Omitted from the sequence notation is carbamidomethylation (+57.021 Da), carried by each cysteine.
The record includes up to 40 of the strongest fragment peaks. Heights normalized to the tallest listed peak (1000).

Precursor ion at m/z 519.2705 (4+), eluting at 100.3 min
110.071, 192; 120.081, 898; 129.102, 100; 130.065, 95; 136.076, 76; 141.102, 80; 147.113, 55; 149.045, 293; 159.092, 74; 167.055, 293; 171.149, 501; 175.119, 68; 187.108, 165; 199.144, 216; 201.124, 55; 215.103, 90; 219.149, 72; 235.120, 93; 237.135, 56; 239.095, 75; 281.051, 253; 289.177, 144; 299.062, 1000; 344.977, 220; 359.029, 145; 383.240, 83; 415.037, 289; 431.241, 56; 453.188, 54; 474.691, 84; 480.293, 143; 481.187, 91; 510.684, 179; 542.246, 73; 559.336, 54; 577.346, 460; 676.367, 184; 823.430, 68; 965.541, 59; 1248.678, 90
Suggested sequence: VVFPDMHPWTSSLPPHVK - 0.90
Modifications: none; Formula: C98H144N24O24S; Calculated monoisotopic mass: 2073.0506 Da; Share of listed intensity explained: 46%; Cleavages seen: 7 of 17; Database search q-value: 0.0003; Protein match: Retinal-specific phospholipid-transporting ATPase ABCA4 (ABCA4, F1MWM0); Species: Bos taurus; Residues the ladder does not order: F3-H7, P8-W9, T10-L13, H16-V17
Peak identities:
147.113 → y1
383.240 → y3
480.293 → y4
577.346 → y5
289.177 → y5++
965.541 → y9
1248.678 → y11
199.144 → b2
129.102 → y1-H2O
171.149 → a2
201.124 → int. SL
235.120 → int. HP
237.135 → int. HV
431.241 → int. PPHV
481.187 → int. PDMH
110.071 → Imm-H
120.081 → Imm-F
159.092 → Imm-W

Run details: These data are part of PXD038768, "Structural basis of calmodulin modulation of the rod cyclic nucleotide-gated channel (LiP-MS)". The specimen is from Bos taurus. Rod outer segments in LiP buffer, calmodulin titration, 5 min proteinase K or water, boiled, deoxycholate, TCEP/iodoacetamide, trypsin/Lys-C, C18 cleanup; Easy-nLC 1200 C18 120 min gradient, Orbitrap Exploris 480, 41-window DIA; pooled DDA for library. Recorded for this sample: material: rod outer segment membranes. Proteins were cut into peptides with trypsin. Fragmentation by HCD; spectra measured on Orbitrap Exploris 480.